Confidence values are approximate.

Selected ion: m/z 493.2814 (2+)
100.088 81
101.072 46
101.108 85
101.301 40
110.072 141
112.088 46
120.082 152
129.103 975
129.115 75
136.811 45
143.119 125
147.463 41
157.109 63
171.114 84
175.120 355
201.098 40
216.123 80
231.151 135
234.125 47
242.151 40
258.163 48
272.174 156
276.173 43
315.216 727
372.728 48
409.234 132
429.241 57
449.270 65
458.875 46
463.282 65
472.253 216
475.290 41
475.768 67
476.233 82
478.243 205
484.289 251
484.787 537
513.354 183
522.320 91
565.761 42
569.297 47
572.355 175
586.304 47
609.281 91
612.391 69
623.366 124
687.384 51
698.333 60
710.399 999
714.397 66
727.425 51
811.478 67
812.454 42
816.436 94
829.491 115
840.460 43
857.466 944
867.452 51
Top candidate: KFSTLHPR [90%]
Mods: none; Calculated monoisotopic mass: 984.5505 Da; Intensity explained: 40%; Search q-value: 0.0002; Protein: PF07136 protein (DEACI_0374, A0A8S0XUU5); Species: Acididesulfobacillus acetoxydans; Order taken from the database: none
Ions assigned:
  101.108 a1
  110.072 imm. H
  112.088 imm. R-NH3
  120.082 imm. F
  129.115 imm. R
  157.109 y1-H2O
  175.120 y1
  258.163 b2-H2O
  272.174 y2
  276.173 b2
  409.234 y3
  429.241 y7++
  522.320 y4
  623.366 y5
  710.399 y6
  714.397 b6
  857.466 y7

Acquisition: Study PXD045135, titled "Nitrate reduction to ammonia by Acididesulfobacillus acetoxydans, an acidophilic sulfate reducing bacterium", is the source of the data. Material from Acididesulfobacillus acetoxydans was analysed. Sample conditions: strain: DSM 29876; material: cells; medium: anoxic basal medium with glycerol and yeast extract; time: mid-exponential phase; treatment: sulfate as electron acceptor (20 mM sulfate). Cleavage enzyme: trypsin. Fragmentation by HCD; spectra measured on Orbitrap Exploris 480.